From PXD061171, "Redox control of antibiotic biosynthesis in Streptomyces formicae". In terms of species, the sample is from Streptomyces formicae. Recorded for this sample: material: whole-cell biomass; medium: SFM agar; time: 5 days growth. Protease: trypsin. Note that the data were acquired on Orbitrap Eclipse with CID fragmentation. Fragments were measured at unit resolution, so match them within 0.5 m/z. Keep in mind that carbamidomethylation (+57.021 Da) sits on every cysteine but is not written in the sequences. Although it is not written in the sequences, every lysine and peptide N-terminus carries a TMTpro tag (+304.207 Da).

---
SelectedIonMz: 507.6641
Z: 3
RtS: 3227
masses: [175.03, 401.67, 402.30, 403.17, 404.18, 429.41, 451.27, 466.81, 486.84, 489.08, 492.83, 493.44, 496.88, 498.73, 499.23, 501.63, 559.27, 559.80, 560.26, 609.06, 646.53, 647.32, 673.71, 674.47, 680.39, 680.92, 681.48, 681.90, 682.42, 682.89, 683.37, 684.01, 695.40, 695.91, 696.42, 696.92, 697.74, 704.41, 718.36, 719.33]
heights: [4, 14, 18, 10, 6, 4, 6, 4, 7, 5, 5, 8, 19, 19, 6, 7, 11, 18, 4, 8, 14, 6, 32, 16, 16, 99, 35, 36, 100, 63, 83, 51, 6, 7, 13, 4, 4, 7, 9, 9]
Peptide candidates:
1. GTALGPLKR, 0.60
Peak annotations:
ion	m/z
y(1)+	175.03
b(6)++	401.67
b(8)++	673.71
b(5)+	704.41